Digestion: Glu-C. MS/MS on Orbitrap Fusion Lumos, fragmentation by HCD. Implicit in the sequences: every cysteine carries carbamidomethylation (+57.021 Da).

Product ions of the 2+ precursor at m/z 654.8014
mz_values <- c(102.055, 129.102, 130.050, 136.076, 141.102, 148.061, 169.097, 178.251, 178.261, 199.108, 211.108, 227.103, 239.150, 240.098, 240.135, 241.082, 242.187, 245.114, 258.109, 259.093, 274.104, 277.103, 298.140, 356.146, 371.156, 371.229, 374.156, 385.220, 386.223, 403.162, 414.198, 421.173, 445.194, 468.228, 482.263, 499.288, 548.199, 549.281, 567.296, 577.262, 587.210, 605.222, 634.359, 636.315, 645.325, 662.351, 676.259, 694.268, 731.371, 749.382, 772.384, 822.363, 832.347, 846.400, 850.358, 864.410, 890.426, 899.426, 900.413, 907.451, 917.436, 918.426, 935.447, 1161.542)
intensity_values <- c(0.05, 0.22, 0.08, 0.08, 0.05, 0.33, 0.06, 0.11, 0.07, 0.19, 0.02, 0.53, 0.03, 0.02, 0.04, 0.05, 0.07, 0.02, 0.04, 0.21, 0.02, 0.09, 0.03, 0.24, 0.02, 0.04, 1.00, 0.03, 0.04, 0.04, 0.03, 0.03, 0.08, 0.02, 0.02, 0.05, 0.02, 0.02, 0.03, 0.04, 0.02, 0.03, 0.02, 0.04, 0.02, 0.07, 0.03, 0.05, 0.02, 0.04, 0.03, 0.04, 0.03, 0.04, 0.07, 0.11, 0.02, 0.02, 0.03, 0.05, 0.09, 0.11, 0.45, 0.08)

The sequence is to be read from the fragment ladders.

Precursor at m/z 654.8014 and 2+, hence neutral mass 1307.588 Da.

y ions, from the C-terminus, starting at water plus a proton (19.018):
y1 148.061: +129.043 = E
y2 277.103: +129.042 = E
y3 374.156: +97.053 = P
y4 445.194: +71.038 = A
Mass difference, last y ion to MH+: 863.40 = a gap, left open

Reading the b ions from the N-terminus, with a proton (1.007) as the start:
b2 242.187: +241.180 = possibly K + L/I
b3 371.229: +129.042 = E
b4 499.288: +128.059 = Q
b5 662.351: +163.063 = Y
b6 749.382: +87.031 = S
b7 864.410: +115.028 = D
b8 935.447: +71.037 = A
b10 1161.542: +226.095 = possibly E + P
Final b -> MH+ less water: 129.04 = E

That gives <241.180>EQYSDAPEE; these steps do not settle the rest.

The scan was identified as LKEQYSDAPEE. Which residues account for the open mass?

- LK: calculated 241.179, observed 241.180
Whole peptide: calculated 1307.588 Da, measured 1307.588.

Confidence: confident, 98%
Annotated peaks: 374.156: y3, 227.103: int. PE, 935.447: b8, 148.061: y1, 356.146: y3-H2O, 259.093: y2-H2O, 199.108: int. PE-CO, 918.426: b8-NH3, 864.410: b7, 917.436: b8-H2O, 277.103: y2, 1161.542: b10, 136.076: Imm-Y, 130.050: y1-H2O, 445.194: y4, 662.351: b5, 242.187: b2, 169.097: int. AP, 102.055: Imm-E, 499.288: b4, 141.102: int. AP-CO, 907.451: a8, 258.109: int. EQ, 371.229: b3, 403.162: int. EQY-H2O, 749.382: b6, 846.400: b7-H2O, 298.140: int. APE, 421.173: int. EQY, 482.263: b4-NH3, 634.359: a5, 371.156: int. SDAP, 240.098: int. EQ-H2O, 274.104: int. SDA, 468.228: b8++, 731.371: b6-H2O, 645.325: b5-NH3